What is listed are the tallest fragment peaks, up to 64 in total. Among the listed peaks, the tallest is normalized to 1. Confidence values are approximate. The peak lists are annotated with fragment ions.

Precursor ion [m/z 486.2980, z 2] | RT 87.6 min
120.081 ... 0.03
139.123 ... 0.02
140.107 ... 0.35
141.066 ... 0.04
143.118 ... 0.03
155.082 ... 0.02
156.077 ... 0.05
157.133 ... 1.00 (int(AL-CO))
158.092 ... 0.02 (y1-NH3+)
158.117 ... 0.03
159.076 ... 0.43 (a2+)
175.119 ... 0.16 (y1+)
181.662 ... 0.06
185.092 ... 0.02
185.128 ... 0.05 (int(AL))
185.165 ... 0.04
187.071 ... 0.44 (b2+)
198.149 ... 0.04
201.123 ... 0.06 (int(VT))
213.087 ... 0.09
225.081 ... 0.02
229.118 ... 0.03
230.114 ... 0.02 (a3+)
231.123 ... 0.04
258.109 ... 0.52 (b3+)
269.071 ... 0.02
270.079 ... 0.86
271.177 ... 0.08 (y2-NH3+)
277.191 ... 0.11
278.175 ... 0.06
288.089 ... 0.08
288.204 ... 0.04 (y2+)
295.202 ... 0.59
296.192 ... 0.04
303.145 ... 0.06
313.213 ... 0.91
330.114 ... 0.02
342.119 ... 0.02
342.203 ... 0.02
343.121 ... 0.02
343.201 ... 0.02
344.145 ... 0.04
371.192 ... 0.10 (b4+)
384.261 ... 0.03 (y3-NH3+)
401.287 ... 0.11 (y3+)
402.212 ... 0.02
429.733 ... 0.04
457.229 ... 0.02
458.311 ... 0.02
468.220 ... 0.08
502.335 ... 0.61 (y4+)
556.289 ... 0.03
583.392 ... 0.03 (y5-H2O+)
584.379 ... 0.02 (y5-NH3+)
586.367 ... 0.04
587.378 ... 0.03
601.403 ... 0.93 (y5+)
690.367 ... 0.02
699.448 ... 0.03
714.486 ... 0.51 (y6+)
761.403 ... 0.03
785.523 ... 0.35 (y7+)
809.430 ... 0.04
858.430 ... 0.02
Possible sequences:
* DAALVTILR: confident
Modifications: none
Elemental formula: C43H78N12O13
Calculated mass: 970.5811 Da
Error: +0.3 ppm
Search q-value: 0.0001
Protein's organism: Mycobacterium tuberculosis
Observed mass: 970.581 Da
Order taken from the database: D1-A2

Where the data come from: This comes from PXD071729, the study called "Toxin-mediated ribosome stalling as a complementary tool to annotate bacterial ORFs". The biological source of the sample is Mycobacterium tuberculosis H37Rv. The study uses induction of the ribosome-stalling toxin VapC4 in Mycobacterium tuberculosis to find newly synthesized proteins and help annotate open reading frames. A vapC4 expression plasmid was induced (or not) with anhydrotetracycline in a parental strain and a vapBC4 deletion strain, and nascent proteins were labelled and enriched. The digesting enzyme was trypsin. The spectra were recorded on Orbitrap Eclipse.